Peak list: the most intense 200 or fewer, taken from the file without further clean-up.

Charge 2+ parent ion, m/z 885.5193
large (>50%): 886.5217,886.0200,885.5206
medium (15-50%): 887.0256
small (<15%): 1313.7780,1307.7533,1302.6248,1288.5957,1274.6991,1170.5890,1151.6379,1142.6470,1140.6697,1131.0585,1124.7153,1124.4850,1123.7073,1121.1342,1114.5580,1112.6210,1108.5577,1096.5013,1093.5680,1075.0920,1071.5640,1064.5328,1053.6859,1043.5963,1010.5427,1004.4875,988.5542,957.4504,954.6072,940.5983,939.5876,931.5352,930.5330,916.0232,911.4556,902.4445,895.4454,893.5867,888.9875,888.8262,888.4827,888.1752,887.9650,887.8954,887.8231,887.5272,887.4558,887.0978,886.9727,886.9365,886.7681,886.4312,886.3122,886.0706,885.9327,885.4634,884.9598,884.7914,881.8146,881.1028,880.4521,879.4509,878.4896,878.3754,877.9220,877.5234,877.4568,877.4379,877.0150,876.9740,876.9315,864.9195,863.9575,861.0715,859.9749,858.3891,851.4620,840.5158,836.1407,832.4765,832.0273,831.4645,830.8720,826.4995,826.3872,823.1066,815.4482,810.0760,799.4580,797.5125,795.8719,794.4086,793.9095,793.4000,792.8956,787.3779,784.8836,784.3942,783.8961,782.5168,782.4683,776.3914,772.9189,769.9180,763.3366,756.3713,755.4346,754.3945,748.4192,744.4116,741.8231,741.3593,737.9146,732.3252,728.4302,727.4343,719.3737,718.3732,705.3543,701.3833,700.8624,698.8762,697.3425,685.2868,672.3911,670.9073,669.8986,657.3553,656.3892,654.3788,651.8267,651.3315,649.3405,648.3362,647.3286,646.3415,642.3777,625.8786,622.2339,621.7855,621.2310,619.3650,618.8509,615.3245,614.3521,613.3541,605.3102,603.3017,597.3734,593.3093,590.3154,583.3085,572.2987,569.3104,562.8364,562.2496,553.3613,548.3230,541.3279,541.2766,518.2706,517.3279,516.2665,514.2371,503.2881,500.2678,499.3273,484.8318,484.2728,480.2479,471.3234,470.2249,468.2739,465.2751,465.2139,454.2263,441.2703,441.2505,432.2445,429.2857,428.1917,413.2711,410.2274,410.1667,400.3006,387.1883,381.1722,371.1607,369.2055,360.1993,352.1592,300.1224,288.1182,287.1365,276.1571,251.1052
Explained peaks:
* 276.1571 = y2 +EK
* 432.2445 = y4 +GV
* 503.2881 = y5 +A
* 590.3154 = y6 +S
* 647.3286 = y7 +G
* 718.3732 = y8 +A
* 831.4645 = y9 +L
* 930.5330 = y10 +V
* 1043.5963 = y11 +I
* 499.3273 = b5
* 614.3521 = b6 +D
* 727.4343 = b7 +L
* 840.5158 = b8 +I
* 939.5876 = b9 +V
* 1123.7073 = b11 +LA
* 669.8986 = b14²⁺ +GSA
* 572.2987 = y6-H2O
* 553.3613 = b11-H2O²⁺
* 625.8786 = b13-NH3²⁺
* 877.0150 = precursor-NH3²⁺
* 885.5206 = precursor²⁺
* 719.3737 = y8 iso1
* 877.5234 = precursor-NH3²⁺ iso1
* 886.0200 = precursor²⁺ iso1
* 931.5352 = y10 iso1
* 1124.7153 = b11 iso1
Top hit: KVSLADLIVLAGSAGVEK
Estimated confidence: 0.99
Runners-up: none
Modified residues: none
Formula: C79H140N20O25
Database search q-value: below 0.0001
Order not shown by the fragments: K1-A5, G15-V16, E17-K18

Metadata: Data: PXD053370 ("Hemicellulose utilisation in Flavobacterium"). Species sampled: Flavobacterium sp. F52. Recorded for this sample: strain: DSM2064 (UW101); material: whole cells; medium: minimal A medium with xyloglucan. Protease: trypsin. The experiment used Orbitrap Fusion as its mass spectrometer.